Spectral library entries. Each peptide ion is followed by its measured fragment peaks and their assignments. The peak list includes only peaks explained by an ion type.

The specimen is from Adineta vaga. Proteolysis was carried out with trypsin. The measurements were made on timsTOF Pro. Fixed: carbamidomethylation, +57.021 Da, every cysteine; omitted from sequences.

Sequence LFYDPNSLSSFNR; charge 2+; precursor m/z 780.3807
233.165 (22) "a2"
261.161 (24) "b2"
289.167 (5) "y2"
424.225 (6) "b3"
426.169 (13) "internal FYD"
436.234 (5) "y3"
511.259 (57) "y9(2+)"
523.261 (9) "y4"
539.252 (29) "b4"
568.766 (4) "y10(2+)"
610.297 (47) "y5"
636.302 (4) "b5"
641.799 (6) "y11-NH3(2+)"
650.304 (6) "y11(2+)"
723.375 (5) "y6"
723.845 (4) "y12(2+)"
750.343 (3) "b6"
771.862 (5) "precursor-NH3(2+)"
810.408 (22) "y7"
819.363 (3) "b7-H2O"
837.377 (7) "b7"
907.430 (5) "y8-NH3"
924.455 (17) "y8"
932.446 (4) "b8-H2O"
933.438 (6) "b8-NH3"
950.473 (3) "b8"
1003.500 (3) "y9-H2O"
1004.482 (3) "y9-NH3"
1021.508 (100) "y9"
1119.514 (3) "y10-NH3"
1136.534 (39) "y10"
1299.598 (26) "y11"
Probability: 0.99